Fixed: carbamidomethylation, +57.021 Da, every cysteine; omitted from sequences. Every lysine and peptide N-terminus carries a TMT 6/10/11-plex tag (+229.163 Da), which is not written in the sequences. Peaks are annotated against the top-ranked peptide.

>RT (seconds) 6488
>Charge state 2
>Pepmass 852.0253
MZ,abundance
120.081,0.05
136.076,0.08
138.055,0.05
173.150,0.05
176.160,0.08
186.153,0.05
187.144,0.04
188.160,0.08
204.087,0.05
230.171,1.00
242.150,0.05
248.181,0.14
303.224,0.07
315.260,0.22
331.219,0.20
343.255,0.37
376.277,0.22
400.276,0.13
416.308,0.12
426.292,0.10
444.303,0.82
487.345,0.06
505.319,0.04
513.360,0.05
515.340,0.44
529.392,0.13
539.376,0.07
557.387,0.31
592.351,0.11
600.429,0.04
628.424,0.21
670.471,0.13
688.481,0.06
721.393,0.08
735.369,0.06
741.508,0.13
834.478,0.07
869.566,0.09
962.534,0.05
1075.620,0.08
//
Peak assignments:
- 376.277: y1
- 505.319: y2
- 592.351: y3
- 721.393: y4
- 834.478: y5
- 962.534: y6
- 1075.620: y7
- 331.219: b1
- 444.303: b2
- 515.340: b3
- 628.424: b4
- 741.508: b5
- 869.566: b6
- 426.292: b2-H2O
- 303.224: a1
- 416.308: a2
- 487.345: a3
- 600.429: a4
- 242.150: internal-LQ
- 230.171: cleaved tag
Top hit: TLAILQIESEK
Certainty: very high, 99%
Molecular formula: C71[13C]8H137N15[15N]2O23 | Calculated mass: 1702.0282 Da | Explained intensity: 64% | Bonds covered: 10 of 10 | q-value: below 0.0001 | Protein: NADH dehydrogenase [ubiquinone] 1 beta subcomplex subunit 5, mitochondrial (Ndufb5, Q9CQH3) | Neutral mass: 1702.036 Da | Order not fixed by the main ion series: none

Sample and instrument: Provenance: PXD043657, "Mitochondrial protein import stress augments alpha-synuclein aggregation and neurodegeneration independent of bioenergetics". In terms of species, the sample is from Mus musculus. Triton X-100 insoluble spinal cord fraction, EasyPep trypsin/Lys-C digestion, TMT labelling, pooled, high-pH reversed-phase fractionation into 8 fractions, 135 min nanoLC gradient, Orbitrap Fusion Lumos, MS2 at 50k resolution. Cleaved with trypsin. Instrument = Orbitrap Fusion Lumos.